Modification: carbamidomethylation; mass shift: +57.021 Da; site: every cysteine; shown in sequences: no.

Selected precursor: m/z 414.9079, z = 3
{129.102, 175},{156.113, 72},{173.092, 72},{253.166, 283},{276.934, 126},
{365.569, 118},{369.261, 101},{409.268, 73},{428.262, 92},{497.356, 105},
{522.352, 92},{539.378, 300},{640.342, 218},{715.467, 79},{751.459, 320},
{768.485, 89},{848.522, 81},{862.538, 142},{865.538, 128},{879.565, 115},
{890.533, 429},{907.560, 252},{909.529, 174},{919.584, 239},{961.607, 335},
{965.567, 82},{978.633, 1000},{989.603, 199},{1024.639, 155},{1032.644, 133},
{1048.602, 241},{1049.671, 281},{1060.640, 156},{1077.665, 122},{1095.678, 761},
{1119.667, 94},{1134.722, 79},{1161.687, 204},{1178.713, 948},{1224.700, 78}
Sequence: LRLRPDRVAM[Oxidation] [75%]
Measured neutral mass: 1241.702 Da
Peaks accounted for:
{129.102, 175} ?,{156.113, 72} ?,{173.092, 72} y2-CH4SO,{253.166, 283} b2-NH3,{276.934, 126} ?,
{365.569, 118} ?,{369.261, 101} ?,{409.268, 73} ?,{428.262, 92} y4-CH4SO,{497.356, 105} ?,
{522.352, 92} b4-NH3,{539.378, 300} b4,{640.342, 218} y6-CH4SO,{715.467, 79} ?,{751.459, 320} b6,
{768.485, 89} ?,{848.522, 81} ?,{862.538, 142} ?,{865.538, 128} ?,{879.565, 115} a7,
{890.533, 429} b7-NH3,{907.560, 252} b7,{909.529, 174} y8-CH4SO,{919.584, 239} ?,{961.607, 335} ?,
{965.567, 82} ?,{978.633, 1000} ?,{989.603, 199} b8-NH3,{1024.639, 155} ?,{1032.644, 133} ?,
{1048.602, 241} ?,{1049.671, 281} a9,{1060.640, 156} b9-NH3,{1077.665, 122} b9,{1095.678, 761} ?,
{1119.667, 94} ?,{1134.722, 79} ?,{1161.687, 204} ?,{1178.713, 948} ?,{1224.700, 78} ?

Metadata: The sample was prepared from Caenorhabditis elegans. Conditions of this sample: strain: syp-4::ha(ie29); gfp::cosa-1(meIs8); genotype: HA-tagged SYP-4, GFP-tagged COSA-1; material: meiotic nuclei from germline; time: young adult (48 hours after L1); medium: peptone-enriched nematode growth medium with E. coli OP50; treatment: bait: anti-HA antibody (SYP-4::HA); extract: anti-HA immunoprecipitation, in-gel digestion. Protein cleavage by chymotrypsin.